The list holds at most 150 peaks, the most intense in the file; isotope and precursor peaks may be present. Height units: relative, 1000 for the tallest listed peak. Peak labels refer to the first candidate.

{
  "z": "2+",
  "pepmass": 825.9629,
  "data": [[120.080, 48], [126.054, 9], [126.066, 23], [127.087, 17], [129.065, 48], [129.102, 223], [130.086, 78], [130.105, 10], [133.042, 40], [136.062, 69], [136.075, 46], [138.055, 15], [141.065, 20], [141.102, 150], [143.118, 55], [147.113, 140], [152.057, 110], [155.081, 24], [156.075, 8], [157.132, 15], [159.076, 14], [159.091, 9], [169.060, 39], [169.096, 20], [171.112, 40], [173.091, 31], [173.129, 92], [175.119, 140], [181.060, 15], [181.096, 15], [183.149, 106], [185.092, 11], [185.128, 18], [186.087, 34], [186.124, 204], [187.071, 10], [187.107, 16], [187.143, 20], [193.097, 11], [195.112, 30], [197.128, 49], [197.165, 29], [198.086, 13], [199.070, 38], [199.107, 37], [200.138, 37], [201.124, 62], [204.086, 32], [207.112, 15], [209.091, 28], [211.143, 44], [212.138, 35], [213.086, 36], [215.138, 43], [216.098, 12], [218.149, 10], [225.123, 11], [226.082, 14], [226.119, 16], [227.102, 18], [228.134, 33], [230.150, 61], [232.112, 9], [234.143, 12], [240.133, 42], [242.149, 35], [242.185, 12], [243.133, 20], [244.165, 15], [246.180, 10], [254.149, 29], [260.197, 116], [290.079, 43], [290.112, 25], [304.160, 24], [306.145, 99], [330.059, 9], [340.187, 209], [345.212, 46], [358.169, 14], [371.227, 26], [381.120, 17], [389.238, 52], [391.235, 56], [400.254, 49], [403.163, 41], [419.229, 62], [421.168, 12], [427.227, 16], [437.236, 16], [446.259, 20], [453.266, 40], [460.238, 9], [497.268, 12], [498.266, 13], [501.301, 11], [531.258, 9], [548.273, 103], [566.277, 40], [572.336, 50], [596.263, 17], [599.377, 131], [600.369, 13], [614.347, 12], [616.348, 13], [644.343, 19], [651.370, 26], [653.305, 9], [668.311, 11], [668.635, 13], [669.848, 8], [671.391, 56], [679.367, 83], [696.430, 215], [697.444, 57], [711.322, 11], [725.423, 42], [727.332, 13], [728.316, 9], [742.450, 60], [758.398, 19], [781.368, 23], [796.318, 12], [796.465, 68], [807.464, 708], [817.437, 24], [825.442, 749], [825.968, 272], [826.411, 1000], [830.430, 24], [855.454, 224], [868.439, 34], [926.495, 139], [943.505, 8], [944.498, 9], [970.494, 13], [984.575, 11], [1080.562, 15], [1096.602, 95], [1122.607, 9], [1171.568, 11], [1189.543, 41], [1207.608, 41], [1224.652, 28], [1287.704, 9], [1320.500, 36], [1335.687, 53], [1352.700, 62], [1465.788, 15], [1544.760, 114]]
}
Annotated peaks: y(1) 147.113, y(2) 260.197, y(3) 389.238, y(4) 446.259, y(6) 614.347, y(8) 758.398, y(9) 855.454, y(10) 926.495, y(12) 1096.602, y(13) 1224.652, y(14) 1352.700, y(15) 1465.788, b(1) 186.124, b(6) 725.423, b(7) 796.465, y(1)-18 129.102, y(1)-17 130.086, y(2)-18 242.185, y(3)-18 371.227, y(9)-18^2 419.229, y(13)-17 1207.608, y(14)-17 1335.687, p-17^2 817.437, internal-GPA 226.119, internal-GIA 242.149, internal-LQQG 427.227, y(1)-18 M+1 130.105
Candidates, best first:
- (cam)-KLQQGIAPSGPAGELK (50%)
- K(cam)LQQGIAPSGPAGELK (35%)
Too few site-determining ions to place the modification firmly.
Organism: Mus musculus

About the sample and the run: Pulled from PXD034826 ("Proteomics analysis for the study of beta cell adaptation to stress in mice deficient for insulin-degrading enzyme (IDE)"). Sample origin: Mus musculus. Sample conditions: strain: NOD; material: pancreatic islets. Digestion enzyme: trypsin. MS instrument: timsTOF. Fragments with a clear isotope pattern were recalculated as singly charged ions.